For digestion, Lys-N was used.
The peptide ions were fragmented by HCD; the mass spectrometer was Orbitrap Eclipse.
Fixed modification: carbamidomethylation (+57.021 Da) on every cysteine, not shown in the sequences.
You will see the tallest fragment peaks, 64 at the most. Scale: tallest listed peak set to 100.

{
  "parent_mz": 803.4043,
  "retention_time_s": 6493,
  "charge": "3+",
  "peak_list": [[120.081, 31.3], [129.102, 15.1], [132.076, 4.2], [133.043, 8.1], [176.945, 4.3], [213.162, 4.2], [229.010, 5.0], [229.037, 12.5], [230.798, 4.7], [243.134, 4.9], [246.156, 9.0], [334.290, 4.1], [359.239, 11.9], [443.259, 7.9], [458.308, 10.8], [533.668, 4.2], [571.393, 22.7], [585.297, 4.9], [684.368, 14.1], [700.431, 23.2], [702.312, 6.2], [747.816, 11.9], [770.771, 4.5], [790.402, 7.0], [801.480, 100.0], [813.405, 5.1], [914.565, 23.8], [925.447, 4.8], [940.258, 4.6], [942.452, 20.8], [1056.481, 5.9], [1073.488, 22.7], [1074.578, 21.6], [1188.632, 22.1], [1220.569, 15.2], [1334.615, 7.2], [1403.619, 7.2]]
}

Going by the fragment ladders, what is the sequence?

With a charge of 3+, the precursor at m/z 803.4043 amounts to 2407.191 Da as a neutral molecule.

The y ladder begins at 19.018 (water plus a proton) and is read from the C-terminus:
y2 246.156: +227.138 = a gap that may be A + R, or L/I + N, or Q + V (this step gives no order)
y3 359.239: +113.083 = L/I
y4 458.308: +99.069 = V
y5 571.393: +113.085 = L/I
y6 700.431: +129.038 = E
y7 801.480: +101.049 = T
y8 914.565: +113.085 = L/I
y9 1074.578: +160.013 = C(+57.02)
y10 1188.632: +114.054 = N
From the end of the y ladder to the whole peptide (MH+): 1219.57 = a gap of unknown composition

b series read N-terminus first; origin at a proton (1.007):
b(n) 585.297: +584.290 = a gap of unknown composition
b(n) 684.368: +99.071 = V
b(n) 813.405: +129.037 = E
b(n) 942.452: +129.047 = E
b(n) 1073.488: +131.036 = M
b(n) 1220.569: +147.081 = F
b(n) 1334.615: +114.046 = N

These steps get as far as (584.290 Da)VEEMFNCLTELVL(227.138 Da), leaving the gaps open. I and L are not distinguished.

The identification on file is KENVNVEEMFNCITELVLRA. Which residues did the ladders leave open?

584.290 Da is KENVN, whose residues add up to 584.292.
227.138 Da is RA, whose residues add up to 227.138.
Its calculated mass is 2407.188 Da, and the precursor gives 2407.191.

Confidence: firm, 99%
Annotation: imm(F) (120.08), imm(C(cam)) (133.04), EL internal (243.13), y2 (246.16), y3 (359.24), y4 (458.31), y5 (571.39), b5 (585.30), b6 (684.37), y6 (700.43), b12(2+) (747.82), y7 (801.48), b7 (813.41), y8 (914.57), b8 (942.45), b9-NH3 (1056.48), b9 (1073.49), y9 (1074.58), y10 (1188.63), b10 (1220.57), b11 (1334.62)